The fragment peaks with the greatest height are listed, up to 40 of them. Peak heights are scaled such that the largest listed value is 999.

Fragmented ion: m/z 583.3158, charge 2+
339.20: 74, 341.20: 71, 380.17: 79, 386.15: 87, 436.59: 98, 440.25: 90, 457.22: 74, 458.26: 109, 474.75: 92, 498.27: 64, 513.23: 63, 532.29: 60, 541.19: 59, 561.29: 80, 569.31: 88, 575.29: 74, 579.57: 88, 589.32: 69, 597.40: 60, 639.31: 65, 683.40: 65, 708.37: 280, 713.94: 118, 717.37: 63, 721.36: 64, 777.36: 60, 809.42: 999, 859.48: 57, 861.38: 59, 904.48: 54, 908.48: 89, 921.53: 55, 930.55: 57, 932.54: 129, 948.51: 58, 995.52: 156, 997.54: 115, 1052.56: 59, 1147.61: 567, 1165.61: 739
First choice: GLSVTFDGK[+86.0368]R - 90%
PTMs: hydroxyisobutyrylation on K9; Elemental formula: C51H84N14O17; Theoretical neutral mass: 1164.6139 Da; Matched intensity: 35%; Protein match: Actin-histidine N-methyltransferase (Setd3, Q91WC0); Residues: 66-75; Taxon: Mus musculus; Precursor neutral mass: 1164.617 Da; Residues whose order the peaks leave open: G1-L2, D7-R10
Annotated peaks:
339.20: 74 (b4-18), 341.20: 71 (?), 380.17: 79 (?), 386.15: 87 (?), 436.59: 98 (?), 440.25: 90 (b5-18), 457.22: 74 (?), 458.26: 109 (b5), 474.75: 92 (?), 498.27: 64 (?), 513.23: 63 (?), 532.29: 60 (?), 541.19: 59 (?), 561.29: 80 (y4), 569.31: 88 (?), 575.29: 74 (?), 579.57: 88 (?), 589.32: 69 (?), 597.40: 60 (?), 639.31: 65 (?), 683.40: 65 (?), 708.37: 280 (y5), 713.94: 118 (?), 717.37: 63 (?), 721.36: 64 (?), 777.36: 60 (?), 809.42: 999 (y6), 859.48: 57 (?), 861.38: 59 (?), 904.48: 54 (?), 908.48: 89 (y7), 921.53: 55 (?), 930.55: 57 (?), 932.54: 129 (?), 948.51: 58 (?), 995.52: 156 (y8), 997.54: 115 (?), 1052.56: 59 (?), 1147.61: 567 (?), 1165.61: 739 (?)

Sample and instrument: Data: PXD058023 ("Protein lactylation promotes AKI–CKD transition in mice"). This sample is of Mus musculus origin. Proteolytic enzyme: trypsin. For these measurements the instrument was timsTOF Pro. Fragments with a clear isotope pattern were recalculated as singly charged ions.